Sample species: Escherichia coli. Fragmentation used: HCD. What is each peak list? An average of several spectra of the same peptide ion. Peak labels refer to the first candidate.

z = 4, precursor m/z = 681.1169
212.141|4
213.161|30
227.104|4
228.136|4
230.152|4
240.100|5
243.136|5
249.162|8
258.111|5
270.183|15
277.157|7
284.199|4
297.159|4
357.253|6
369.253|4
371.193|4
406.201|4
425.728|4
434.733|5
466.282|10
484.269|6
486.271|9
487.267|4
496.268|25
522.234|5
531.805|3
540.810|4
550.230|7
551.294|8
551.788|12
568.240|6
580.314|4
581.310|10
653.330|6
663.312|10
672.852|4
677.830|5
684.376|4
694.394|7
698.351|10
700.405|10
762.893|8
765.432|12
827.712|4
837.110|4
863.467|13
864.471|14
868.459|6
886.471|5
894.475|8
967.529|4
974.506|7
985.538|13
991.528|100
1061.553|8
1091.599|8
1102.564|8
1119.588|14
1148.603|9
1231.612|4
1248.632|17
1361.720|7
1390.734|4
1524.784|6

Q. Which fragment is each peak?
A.
y3 +YKR 466.282
y4 +D 581.310
y5 +I 694.394
y6 +A 765.432
y7 +E 894.475
y8 +P 991.528
y8^2 496.268
y9 +Q 1119.588
y10 +E 1248.632
y11 +L 1361.720
y12 +Y 1524.784
y12^2 762.893
y18^2 1061.553
y22^3 837.110
b2 +VI 213.161
b3 +A 284.199
y8-NH3 974.506
y8-H2O^2 487.267
y9-NH3 1102.564
y9-H2O^2 551.294
y9-NH3^2 551.788
y10-NH3 1231.612
y11-NH3^2 672.852
b11-H2O^2 540.810
int TK-H2O 212.141
int PE 227.104
int TK 230.152
int EQ-H2O 240.100
int LE 243.136
int YL-CO 249.162
int EQ 258.111
int YL 277.157
int PAQ 297.159
int LEQ 371.193
int YLE 406.201

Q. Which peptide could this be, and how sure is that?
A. VIASTKPAQTTVYLEQPEAIDYKR
P(correct): 0.99
Other possibilities: none found

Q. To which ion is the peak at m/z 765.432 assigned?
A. m/z 765.432 corresponds to y6, i.e. the last 6 residues (AIDYKR), charge 1+.

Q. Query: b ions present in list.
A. b2 and b3.

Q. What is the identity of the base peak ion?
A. Peak at m/z 991.528, assigned y8: the last 8 residues (PEAIDYKR), charge 1+.

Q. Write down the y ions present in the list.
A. y3, y4, y5, y6, y7, y8, y9, y10, y11, y12, y18 and y22.